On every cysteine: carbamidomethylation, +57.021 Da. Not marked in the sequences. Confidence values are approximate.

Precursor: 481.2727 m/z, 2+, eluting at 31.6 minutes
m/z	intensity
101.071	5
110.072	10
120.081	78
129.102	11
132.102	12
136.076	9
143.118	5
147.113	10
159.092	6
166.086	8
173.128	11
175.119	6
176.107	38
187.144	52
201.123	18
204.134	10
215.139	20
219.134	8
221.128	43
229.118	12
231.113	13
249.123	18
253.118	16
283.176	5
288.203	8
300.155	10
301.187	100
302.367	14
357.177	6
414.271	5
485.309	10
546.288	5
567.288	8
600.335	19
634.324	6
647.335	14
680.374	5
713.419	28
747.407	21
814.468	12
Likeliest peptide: FTLDALPGK (confident)
Modified residues: none | Formula: C45H72N10O13 | Intensity explained: 68% | Bond coverage: 8 of 8 | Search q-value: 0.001 | From protein: Flagellar biosynthesis protein FlhA (flhA, A0A128KWA8) | Taxon: Legionella pneumophila | Precursor neutral mass: 960.531 Da | Stretches of unproven order: none
Identified fragments:
- y1+, 147.113
- y2+, 204.134
- y3+, 301.187
- y4+, 414.271
- y5+, 485.309
- y6+, 600.335
- y7+, 713.419
- y8+, 814.468
- b2+, 249.123
- y1-H2O+, 129.102
- y3-H2O+, 283.176
- b2-H2O+, 231.113
- a2+, 221.128
- int(TL-CO), 187.144
- int(LD-CO), 201.123
- int(TL), 215.139
- int(LD), 229.118
- int(LDA), 300.155
- F immonium, 120.081

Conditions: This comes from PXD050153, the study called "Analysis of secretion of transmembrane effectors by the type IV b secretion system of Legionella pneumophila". The sample under study is from Legionella pneumophila. Proteins were subjected to digestion with trypsin. Data were collected with HCD fragmentation on Q Exactive.